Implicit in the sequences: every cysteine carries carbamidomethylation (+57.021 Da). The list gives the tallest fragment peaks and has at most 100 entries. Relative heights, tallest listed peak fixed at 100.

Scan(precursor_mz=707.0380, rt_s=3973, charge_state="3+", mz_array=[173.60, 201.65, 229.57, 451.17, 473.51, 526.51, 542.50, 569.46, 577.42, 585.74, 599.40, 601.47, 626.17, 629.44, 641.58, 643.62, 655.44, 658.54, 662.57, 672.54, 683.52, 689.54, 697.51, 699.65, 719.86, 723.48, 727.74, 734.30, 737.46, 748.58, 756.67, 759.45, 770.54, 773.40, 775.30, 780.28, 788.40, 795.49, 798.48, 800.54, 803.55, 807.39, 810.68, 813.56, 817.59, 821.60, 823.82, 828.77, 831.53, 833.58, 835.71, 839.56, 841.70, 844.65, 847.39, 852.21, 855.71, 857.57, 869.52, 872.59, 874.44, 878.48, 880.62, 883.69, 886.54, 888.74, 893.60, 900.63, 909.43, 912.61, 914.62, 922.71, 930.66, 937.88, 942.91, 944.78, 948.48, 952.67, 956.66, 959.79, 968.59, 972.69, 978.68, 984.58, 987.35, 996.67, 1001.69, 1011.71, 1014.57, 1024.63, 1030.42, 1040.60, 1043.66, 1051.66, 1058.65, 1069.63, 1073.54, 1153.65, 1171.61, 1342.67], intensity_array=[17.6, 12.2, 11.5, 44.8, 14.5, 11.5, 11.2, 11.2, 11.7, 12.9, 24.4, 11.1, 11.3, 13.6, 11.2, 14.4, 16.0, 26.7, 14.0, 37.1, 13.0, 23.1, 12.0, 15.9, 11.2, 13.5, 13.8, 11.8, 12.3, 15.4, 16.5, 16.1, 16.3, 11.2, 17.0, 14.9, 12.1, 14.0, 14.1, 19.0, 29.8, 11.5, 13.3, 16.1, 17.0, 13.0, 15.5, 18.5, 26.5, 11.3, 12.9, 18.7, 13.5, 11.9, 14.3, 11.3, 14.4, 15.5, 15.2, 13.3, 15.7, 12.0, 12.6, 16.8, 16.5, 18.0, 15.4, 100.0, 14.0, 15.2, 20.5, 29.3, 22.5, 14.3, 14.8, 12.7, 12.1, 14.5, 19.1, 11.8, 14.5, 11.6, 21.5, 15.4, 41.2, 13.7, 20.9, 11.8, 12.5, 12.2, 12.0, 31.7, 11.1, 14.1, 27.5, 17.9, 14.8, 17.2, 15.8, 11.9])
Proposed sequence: TAVGFIGLGNMGTPMAQNLVK, very high
Formula: C93H155N25O27S2; Mass error: -2.1 ppm; Matched intensity: 26%; Bond coverage: 12 of 20; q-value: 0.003; Protein match: 3-hydroxyisobutyrate dehydrogenase (HIBADH, A0A6J0SIQ6); Residues: 37-57
Assigned peaks:
451.17,y8 2+
473.51,y4
601.47,y5
655.44,y6-NH3
672.54,y6
737.46,y14 2+
759.45,b8
803.55,y7
900.63,y8
912.61,b10-H2O
930.66,b10
937.88,b19 2+
987.35,b20 2+
1001.69,y9
1043.66,b11-H2O
1058.65,y10

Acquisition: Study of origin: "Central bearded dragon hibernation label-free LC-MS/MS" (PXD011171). organism=Pogona vitticeps. Peptides were produced with trypsin as the protease. Tandem mass spectra were obtained on Orbitrap Fusion Lumos. Low-resolution MS/MS; allow 0.5 m/z on fragment masses.